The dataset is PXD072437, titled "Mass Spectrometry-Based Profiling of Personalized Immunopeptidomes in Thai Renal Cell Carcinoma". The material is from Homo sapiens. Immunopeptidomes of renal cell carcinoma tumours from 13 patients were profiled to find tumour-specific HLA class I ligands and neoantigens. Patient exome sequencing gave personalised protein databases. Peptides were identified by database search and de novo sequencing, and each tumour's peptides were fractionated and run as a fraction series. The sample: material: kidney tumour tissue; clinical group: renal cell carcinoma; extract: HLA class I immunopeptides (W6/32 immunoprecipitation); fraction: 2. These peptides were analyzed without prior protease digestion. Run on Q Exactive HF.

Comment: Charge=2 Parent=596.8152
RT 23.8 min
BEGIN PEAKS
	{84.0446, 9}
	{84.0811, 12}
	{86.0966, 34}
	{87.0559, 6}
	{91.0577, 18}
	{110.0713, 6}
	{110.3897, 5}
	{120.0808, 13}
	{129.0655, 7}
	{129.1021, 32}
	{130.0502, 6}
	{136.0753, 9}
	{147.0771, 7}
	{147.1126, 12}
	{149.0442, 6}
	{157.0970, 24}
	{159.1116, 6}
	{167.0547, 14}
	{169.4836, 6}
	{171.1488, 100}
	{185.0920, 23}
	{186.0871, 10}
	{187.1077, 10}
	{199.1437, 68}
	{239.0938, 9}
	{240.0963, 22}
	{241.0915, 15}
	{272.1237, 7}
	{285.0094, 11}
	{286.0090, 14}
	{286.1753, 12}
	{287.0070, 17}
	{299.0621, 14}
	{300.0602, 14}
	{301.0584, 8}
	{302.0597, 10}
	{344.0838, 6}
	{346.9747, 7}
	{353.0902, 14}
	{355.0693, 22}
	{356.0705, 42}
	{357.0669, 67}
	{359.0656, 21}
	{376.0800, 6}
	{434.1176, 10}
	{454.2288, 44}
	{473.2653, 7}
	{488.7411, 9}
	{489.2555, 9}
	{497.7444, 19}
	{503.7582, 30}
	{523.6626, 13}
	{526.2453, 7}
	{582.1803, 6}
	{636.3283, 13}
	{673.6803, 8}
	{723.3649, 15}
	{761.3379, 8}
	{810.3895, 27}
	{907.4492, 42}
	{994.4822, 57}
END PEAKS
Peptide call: VVSPSSFENVK
Confidence in the match: 0.99
Formula: C53H85N13O18
Monoisotopic mass: 1191.6136 Da
Precursor error: +1.9 ppm
Matched intensity: 45%
Bonds covered: 6 of 10
Source protein: Cell division control protein 42 homolog (CDC42, P60953)
Neutral mass: 1191.616 Da
Marked peaks:
* 84.0446 = E-H2O immonium
* 84.0811 = K-NH3 immonium
* 87.0559 = N immonium
* 120.0808 = F immonium
* 129.1021 = y1-H2O
* 147.1126 = y1
* 171.1488 = a2
* 199.1437 = b2
* 272.1237 = internal SPS
* 286.1753 = b3
* 454.2288 = y8(2+)
* 488.7411 = y9-H2O(2+)
* 497.7444 = y9(2+)
* 636.3283 = y5
* 723.3649 = y6
* 810.3895 = y7
* 907.4492 = y8
* 994.4822 = y9